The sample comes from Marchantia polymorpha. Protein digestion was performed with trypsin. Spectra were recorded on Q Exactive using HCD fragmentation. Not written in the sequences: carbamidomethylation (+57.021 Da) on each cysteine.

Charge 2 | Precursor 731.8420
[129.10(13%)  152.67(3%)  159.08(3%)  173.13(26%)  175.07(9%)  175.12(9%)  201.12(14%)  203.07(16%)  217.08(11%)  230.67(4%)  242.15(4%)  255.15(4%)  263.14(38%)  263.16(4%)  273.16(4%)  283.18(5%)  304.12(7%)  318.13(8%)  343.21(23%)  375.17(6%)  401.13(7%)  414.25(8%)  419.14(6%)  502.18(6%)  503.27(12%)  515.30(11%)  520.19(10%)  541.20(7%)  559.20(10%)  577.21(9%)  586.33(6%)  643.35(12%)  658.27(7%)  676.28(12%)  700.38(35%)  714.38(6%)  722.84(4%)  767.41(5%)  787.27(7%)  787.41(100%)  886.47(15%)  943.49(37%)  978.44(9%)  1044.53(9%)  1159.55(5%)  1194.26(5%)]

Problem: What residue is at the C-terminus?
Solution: The residue is arginine (R).

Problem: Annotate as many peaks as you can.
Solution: 175.12 is y1+; 343.21 is y3+; 414.25 is y4+; 515.30 is y5+; 586.33 is y6+; 643.35 is y7+; 700.38 is y8+; 787.41 is y9+; 886.47 is y10+; 943.49 is y11+; 1044.53 is y12+; 1159.55 is y13+; 203.07 is b2+; 304.12 is b3+; 419.14 is b4+; 520.19 is b5+; 577.21 is b6+; 676.28 is b7+; 401.13 is b4-H2O+; 502.18 is b5-H2O+; 559.20 is b6-H2O+; 658.27 is b7-H2O+; 175.07 is a2+; 722.84 is parent-H2O++; 159.08 is internal TG; 217.08 is internal DT; 318.13 is internal TDT

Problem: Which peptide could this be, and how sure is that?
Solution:
1) SDTDTGVSGGATAPAR	firm

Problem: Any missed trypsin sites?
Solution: No, none.

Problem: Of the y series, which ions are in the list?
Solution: y1, y3, y4, y5, y6, y7, y8, y9, y10, y11, y12 and y13.